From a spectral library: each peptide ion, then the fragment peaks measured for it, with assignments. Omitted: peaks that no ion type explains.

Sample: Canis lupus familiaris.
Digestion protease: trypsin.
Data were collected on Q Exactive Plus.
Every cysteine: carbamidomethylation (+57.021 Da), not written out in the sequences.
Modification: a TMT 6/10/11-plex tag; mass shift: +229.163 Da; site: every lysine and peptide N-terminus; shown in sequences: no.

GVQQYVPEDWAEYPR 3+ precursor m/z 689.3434
101.07 19 imm. Q
136.08 100 imm. Y
159.09 11 imm. W
175.12 7 y_1
199.11 10 internal-PE-CO
227.10 9 internal-PE
230.17 24 intact tag
255.14 11 y_2-NH3
272.17 10 y_2
287.19 4 b_1
302.11 2 internal-DW
342.13 17 internal-PED
358.27 5 a_2
386.26 25 b_2
387.17 2 internal-WAE
418.21 3 y_3-NH3
435.23 10 y_3
486.32 4 a_3
514.32 35 b_3
528.20 3 internal-PEDW
564.28 5 y_4
581.76 4 y_9++
599.25 3 internal-PEDWA
614.38 11 a_4
635.31 9 y_5
642.38 70 b_4
728.28 3 internal-PEDWAE
777.44 12 a_5
805.44 34 b_5
821.39 20 y_6
876.52 3 a_6
904.51 8 b_6
936.42 11 y_7
1065.46 6 y_8
1162.52 49 y_9
Assignment confidence: 0.99